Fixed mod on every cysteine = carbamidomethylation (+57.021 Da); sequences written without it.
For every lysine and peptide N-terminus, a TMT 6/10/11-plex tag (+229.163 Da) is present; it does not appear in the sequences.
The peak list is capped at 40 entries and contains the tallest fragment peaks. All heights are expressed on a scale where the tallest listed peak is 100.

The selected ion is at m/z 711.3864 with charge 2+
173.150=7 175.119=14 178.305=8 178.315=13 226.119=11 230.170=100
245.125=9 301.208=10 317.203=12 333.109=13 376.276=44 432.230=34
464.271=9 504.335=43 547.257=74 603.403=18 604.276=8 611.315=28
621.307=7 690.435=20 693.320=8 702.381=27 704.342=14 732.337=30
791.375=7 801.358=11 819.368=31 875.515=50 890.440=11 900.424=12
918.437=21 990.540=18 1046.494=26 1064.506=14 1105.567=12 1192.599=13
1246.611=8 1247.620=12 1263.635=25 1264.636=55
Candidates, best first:
  SDDGQSVQK (99%)
Mass error: +1.3 ppm
Backbone bonds with an ion: 8 of 8
Annotation:
ion	m/z
cleaved tag	230.170
b1+	317.203
y1+	376.276
b2+	432.230
y2+	504.335
b3+	547.257
y3+	603.403
b4+	604.276
y4+	690.435
p-H2O++	702.381
a5+	704.342
b5+	732.337
a6+	791.375
b6-H2O+	801.358
b6+	819.368
y6+	875.515
a7+	890.440
b7-H2O+	900.424
b7+	918.437
y7+	990.540
b8+	1046.494
y8+	1105.567

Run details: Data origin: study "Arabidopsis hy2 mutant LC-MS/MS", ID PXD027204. Organism: Arabidopsis thaliana. The proteins had been digested by trypsin. Precursors were fragmented using HCD; instrument: Orbitrap Fusion Lumos.